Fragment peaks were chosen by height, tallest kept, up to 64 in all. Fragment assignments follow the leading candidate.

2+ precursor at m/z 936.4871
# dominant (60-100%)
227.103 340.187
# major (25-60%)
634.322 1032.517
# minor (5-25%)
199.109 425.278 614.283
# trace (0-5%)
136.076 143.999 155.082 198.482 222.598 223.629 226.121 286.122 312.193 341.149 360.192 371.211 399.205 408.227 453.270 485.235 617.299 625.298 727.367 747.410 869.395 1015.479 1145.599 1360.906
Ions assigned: y3 +NFK = 408.227, y5 +PE = 634.322, y6 +L = 747.410, y9 +PGM = 1032.517, y10 +I = 1145.599, b4 = 485.235, b5 +E = 614.283, b6 +L = 727.367, y5-NH3 = 617.299, y9-NH3 = 1015.479, a3 = 360.192, PGM internal = 286.122, LPE internal = 340.187, IPGM internal = 399.205, LPEL internal = 453.270, PGMLPE internal = 625.298, immonium Y = 136.076
First choice: [Gln->pyro-Glu]-QYLPELIPGMLPENFK
Reliability: 0.90
Could also be: none
Modified residues: cyclisation to pyroglutamate on the N-terminus
Calculated monoisotopic mass: 1870.9539 Da
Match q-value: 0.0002
Protein match: Nucleolar protein 58 (SMACR_08272, A0A8S8ZKM5)
Position in protein: 124-139
Precursor neutral mass: 1870.960 Da
Stretches of unproven order: Q1-P4, P8-M10, P12-E13, N14-K16

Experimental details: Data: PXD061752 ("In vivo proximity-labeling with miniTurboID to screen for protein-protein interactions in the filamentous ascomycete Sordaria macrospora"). In terms of species, the sample is from Sordaria macrospora. Recorded for this sample: material: mycelium, biotin affinity-enriched proteins; medium: Biomalt maize medium. Digestion of the proteins employed trypsin. Measured on Q Exactive HF. The peak lists were processed by MaxQuant, which moves fragments of known charge to their 1+ m/z.